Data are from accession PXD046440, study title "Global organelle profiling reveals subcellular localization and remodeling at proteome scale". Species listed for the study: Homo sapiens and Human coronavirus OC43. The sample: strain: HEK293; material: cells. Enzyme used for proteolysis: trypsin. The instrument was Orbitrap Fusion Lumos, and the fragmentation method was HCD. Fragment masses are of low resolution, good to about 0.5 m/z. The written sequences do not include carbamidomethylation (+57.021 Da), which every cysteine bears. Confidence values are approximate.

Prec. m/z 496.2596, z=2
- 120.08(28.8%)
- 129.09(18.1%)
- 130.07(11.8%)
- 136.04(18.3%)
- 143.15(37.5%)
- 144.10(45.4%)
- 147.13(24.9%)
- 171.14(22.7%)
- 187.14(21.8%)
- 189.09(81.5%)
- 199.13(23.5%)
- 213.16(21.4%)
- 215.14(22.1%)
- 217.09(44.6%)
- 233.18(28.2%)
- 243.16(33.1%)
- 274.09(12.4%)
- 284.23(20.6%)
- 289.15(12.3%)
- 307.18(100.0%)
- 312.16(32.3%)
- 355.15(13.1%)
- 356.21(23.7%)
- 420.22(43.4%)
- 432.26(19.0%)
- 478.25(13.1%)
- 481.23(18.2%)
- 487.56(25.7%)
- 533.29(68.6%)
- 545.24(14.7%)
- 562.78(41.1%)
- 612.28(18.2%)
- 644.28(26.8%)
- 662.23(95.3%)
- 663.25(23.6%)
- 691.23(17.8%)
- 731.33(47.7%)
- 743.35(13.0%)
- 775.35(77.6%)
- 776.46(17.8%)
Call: DTLELICK
Estimated confidence: confident, 99%
Runners-up: none close
Calculated monoisotopic mass: 990.5056 Da | Precursor mass error: -0.9 ppm | Backbone bonds with an ion: 6 of 7 | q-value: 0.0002 | Protein: Rho guanine nucleotide exchange factor TIAM1 (TIAM1, Q13009) | Species: Homo sapiens | Neutral mass: 990.505 Da
Peak annotations:
| m/z | ion |
|---|---|
| 307.18 | y(2)+ |
| 662.23 | y(5)+ |
| 189.09 | a(2)+ |
| 775.35 | y(6)+ |
| 533.29 | y(4)+ |
| 217.09 | b(2)+ |
| 420.22 | y(3)+ |
| 312.16 | b(3)-H2O+ |
| 147.13 | y(1)+ |
| 663.25 | y(5)+ M+1 |
| 199.13 | b(2)-H2O+ |
| 129.09 | y(1)-H2O+ |
| 776.46 | y(6)+ M+1 |
| 289.15 | y(2)-H2O+ |